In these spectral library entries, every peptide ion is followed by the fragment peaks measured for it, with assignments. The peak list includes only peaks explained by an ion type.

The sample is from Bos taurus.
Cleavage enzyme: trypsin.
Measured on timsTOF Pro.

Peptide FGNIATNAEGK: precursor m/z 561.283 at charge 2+
690.341 : 100.0 y7+
619.306 : 52.0 y6+
319.142 : 40.6 b3+
803.432 : 31.9 y8+
974.482 : 15.5 y10+
404.232 : 13.5 a4+
917.468 : 13.1 y9+
518.250 : 12.8 y5+
552.770 : 9.7 parent-NH3++
404.215 : 9.4 y4+
957.463 : 7.1 y10-NH3+
432.225 : 6.3 b4+
672.326 : 6.0 y7-H2O+
Assignment confidence: secure, 99%

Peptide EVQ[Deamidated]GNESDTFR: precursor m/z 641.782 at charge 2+
625.293 : 100.0 y5+
527.727 : 58.9 y9++
925.405 : 53.4 y8+
1054.449 : 48.2 y9+
577.262 : 23.3 y10++
397.166 : 19.2 b4-H2O+
908.382 : 18.6 y8-NH3+
446.155 : 12.1 internal NESD
519.213 : 11.8 y9-NH3++
538.264 : 11.2 y4+
358.159 : 11.0 b3+
423.235 : 8.8 y3+
Assignment confidence: secure, 99%